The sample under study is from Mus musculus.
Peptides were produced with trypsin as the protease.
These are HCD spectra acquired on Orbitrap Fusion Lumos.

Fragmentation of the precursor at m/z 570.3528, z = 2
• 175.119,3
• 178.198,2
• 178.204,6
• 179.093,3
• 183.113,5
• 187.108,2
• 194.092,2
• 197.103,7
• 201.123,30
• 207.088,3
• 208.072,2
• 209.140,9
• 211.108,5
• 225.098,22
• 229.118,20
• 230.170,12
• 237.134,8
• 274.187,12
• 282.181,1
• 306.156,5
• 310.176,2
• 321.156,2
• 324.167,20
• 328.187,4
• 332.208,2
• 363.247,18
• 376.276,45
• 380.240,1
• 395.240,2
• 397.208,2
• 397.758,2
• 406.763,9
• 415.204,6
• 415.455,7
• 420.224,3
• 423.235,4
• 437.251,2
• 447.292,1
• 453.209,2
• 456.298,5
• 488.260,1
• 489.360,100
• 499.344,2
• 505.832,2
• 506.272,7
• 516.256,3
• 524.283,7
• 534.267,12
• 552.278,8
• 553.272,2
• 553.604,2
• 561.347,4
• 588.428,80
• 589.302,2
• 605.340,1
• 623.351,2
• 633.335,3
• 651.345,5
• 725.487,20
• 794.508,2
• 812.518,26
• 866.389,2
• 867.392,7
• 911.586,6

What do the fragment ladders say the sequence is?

Neutral precursor mass: 1138.691 Da, from m/z 570.3528 at charge 2+.

For the y series, read from the C-terminus and start from water plus a proton (19.018):
y1 376.276: +357.258 = K(+229.16)
y2 489.360: +113.084 = L/I
y3 588.428: +99.068 = V
y4 725.487: +137.059 = H
y5 812.518: +87.031 = S
y6 911.586: +99.068 = V
Final y -> MH+: 228.11 = tentatively D + L/I, or E + V, or M + P, order unknown

Take a proton (1.007) as the start and read the b series from the N-terminus:
b2 229.118: +228.111 = tentatively D + L/I, or E + V, or M + P, order unknown
b3 328.187: +99.069 = V
b5 552.278: +224.091 = tentatively H + S, order unknown
b6 651.345: +99.067 = V
Last b ion to MH+ minus water: 470.34 = tentatively K(+229.16) + L/I, order unknown

These steps get as far as <gap 228.111>VSHVLK[+229.1629], leaving the gaps open. L stands for leucine or isoleucine, which have the same mass.

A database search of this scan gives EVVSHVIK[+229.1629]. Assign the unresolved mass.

EV accounts for the 228.111 gap (calc. 228.111).
Peptide mass: 1138.691 Da (calculated).

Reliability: 99%
Matched peaks:
| m/z | ion |
|---|---|
| 376.276 | y1 |
| 489.360 | y2 |
| 588.428 | y3 |
| 725.487 | y4 |
| 363.247 | y4²⁺ |
| 812.518 | y5 |
| 406.763 | y5²⁺ |
| 911.586 | y6 |
| 456.298 | y6²⁺ |
| 505.832 | y7²⁺ |
| 229.118 | b2 |
| 328.187 | b3 |
| 552.278 | b5 |
| 651.345 | b6 |
| 794.508 | y5-H2O |
| 397.758 | y5-H2O²⁺ |
| 447.292 | y6-H2O²⁺ |
| 211.108 | b2-H2O |
| 310.176 | b3-H2O |
| 397.208 | b4-H2O |
| 534.267 | b5-H2O |
| 633.335 | b6-H2O |
| 201.123 | a2 |
| 524.283 | a5 |
| 623.351 | a6 |
| 561.347 | precursor-H2O²⁺ |
| 187.108 | int(VS) |
| 197.103 | int(SH-CO) |
| 207.088 | int(SH-H2O) |
| 209.140 | int(HV-CO) |
| 225.098 | int(SH) |
| 237.134 | int(HV) |
| 306.156 | int(VSH-H2O) |
| 324.167 | int(VSH) |
| 423.235 | int(VVSH) |
| 437.251 | int(SHVI) |
| 230.170 | tag ion |